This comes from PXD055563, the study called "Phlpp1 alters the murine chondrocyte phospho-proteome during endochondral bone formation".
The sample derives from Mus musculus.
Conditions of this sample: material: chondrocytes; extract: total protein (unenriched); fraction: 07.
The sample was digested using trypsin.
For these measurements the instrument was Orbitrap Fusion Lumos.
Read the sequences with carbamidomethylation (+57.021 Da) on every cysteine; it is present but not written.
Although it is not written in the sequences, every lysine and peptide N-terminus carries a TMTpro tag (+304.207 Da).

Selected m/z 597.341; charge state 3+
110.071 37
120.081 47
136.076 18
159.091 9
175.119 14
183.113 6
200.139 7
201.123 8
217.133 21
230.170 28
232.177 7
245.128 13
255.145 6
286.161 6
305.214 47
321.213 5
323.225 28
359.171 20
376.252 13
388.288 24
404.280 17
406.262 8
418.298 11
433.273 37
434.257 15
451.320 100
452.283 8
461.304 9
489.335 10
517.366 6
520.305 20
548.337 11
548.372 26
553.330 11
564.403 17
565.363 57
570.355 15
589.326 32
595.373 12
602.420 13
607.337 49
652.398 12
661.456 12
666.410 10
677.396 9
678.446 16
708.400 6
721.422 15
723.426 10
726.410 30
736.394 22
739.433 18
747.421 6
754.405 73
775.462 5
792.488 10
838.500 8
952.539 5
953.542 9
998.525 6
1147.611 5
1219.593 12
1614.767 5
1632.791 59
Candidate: QSSFPFNLNK
Confidence: 99%
PTMs: only the fixed ones
Formula: C70[13C]14H130N16[15N]4O22
Matched intensity: 48%
Backbone bonds with an ion: 8 of 9
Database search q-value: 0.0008
From protein: Serine/threonine-protein phosphatase 2A 56 kDa regulatory subunit (Ppp2r5d, Q7TNL5)
Location: 80-89
Taxon: Mus musculus
Peak assignments: 451.320: y1 | 565.363: y2 | 678.446: y3 | 792.488: y4 | 433.273: b1 | 520.305: b2 | 607.337: b3 | 754.405: b4 | 998.525: b6 | 548.337: y2-NH3 | 775.462: y4-NH3 | 589.326: b3-H2O | 736.394: b4-H2O | 726.410: a4 | 359.171: int. PFN | 120.081: imm F | 305.214: intact tag